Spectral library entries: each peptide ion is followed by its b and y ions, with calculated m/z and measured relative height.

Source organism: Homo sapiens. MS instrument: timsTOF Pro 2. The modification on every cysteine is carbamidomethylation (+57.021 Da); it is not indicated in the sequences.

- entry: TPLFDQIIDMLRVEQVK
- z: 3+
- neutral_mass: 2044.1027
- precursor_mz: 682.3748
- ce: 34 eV
m/z,INTENSITY,annotation
312.192,19.12,b3
374.240,72.07,y3
436.272,73.54,y7 2+
459.260,41.19,b4
501.792,100.00,y8 2+
503.282,73.54,y4
559.305,79.39,y9 2+
574.287,32.35,b5
615.847,69.14,y10 2+
672.389,63.23,y11 2+
702.346,55.86,b6
722.387,54.39,b12 2+
736.419,57.37,y12 2+
758.452,86.77,y6
793.932,42.65,y13 2+
867.466,51.46,y14 2+
871.536,30.88,y7
924.008,41.19,y15 2+
928.514,50.00,b8
972.535,14.71,y16 2+
1002.576,30.88,y8
1043.541,14.71,b9
1117.603,17.65,y9
1230.688,16.17,y10

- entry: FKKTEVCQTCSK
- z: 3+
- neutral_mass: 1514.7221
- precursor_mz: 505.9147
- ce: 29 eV
m/z,INTENSITY,annotation
276.171,13.70,b2
367.216,72.61,b6 2+
392.160,100.00,y6 2+
394.175,60.25,y3
495.223,54.79,y4
623.282,39.72,y5
684.834,13.70,y11 2+
783.312,49.32,y6
1112.471,57.52,y9

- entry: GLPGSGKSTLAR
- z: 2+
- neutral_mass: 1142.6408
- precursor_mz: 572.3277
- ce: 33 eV
m/z,INTENSITY,annotation
246.156,19.01,y2
460.288,33.06,y4
547.320,87.60,y5
675.415,32.23,y6
684.367,60.35,b8
732.436,71.09,y7
785.415,33.06,b9
819.468,37.18,y8
876.490,52.05,y9
969.536,33.06,b11
973.543,100.00,y10

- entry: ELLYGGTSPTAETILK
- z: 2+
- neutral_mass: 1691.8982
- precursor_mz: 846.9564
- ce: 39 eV
m/z,INTENSITY,annotation
243.134,30.27,b2
356.218,90.77,b3
474.329,76.32,y4
576.303,51.32,b5
734.372,14.48,b7
872.509,72.36,y8
959.541,94.73,y9
1060.589,28.96,y10
1090.542,27.64,b11
1117.610,100.00,y11
1174.631,64.45,y12
1337.695,39.48,y13

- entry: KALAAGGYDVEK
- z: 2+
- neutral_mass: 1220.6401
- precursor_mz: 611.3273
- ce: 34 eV
m/z,INTENSITY,annotation
276.155,65.67,y2
313.223,11.11,b3
375.224,32.32,y3
384.261,25.24,b4
455.298,39.40,b5
490.251,55.57,y4
512.319,21.22,b6
569.341,39.40,b7
653.314,13.13,y5
710.336,76.76,y6
732.404,26.27,b8
767.357,34.35,y7
838.394,77.78,y8
847.431,59.62,b9
909.431,100.00,y9
946.499,41.41,b10
1022.515,62.65,y10
1075.542,23.23,b11
1093.552,64.65,y11